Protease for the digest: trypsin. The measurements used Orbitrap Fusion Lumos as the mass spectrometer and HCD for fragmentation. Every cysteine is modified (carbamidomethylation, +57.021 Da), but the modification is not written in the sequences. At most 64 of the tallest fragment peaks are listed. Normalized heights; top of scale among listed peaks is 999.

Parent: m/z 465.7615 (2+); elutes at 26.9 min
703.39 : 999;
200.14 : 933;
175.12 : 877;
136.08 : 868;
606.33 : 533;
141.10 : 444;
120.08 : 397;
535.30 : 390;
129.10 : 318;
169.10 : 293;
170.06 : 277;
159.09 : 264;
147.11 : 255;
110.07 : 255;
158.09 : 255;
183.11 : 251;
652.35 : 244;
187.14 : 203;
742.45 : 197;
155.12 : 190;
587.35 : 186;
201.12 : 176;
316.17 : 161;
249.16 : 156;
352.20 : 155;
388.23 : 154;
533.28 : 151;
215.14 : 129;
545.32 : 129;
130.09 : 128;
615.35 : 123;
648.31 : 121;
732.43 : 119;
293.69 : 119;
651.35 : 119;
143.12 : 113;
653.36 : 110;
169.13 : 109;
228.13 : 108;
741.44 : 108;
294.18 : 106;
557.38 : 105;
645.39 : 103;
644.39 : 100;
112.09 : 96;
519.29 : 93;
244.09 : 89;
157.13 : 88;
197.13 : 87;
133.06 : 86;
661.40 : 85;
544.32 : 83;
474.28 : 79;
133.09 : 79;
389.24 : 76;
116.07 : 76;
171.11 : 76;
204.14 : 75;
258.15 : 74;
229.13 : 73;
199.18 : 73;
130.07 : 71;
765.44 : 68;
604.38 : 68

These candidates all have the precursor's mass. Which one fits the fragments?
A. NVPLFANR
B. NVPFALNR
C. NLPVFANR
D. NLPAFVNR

NLPAFVNR, option D. b and y ion matches: 1 for A, 1 for B, 5 for C and 7 for D.

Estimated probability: 0.99
Peak annotations: 112.09 is Imm-R-NH3, 120.08 is Imm-F, 158.09 is y(1)-NH3, 175.12 is y(1), 200.14 is a(2), 228.13 is b(2), 316.17 is internal PAF, 352.20 is y(6) 2+, 388.23 is y(3), 535.30 is y(4), 606.33 is y(5), 703.39 is y(6)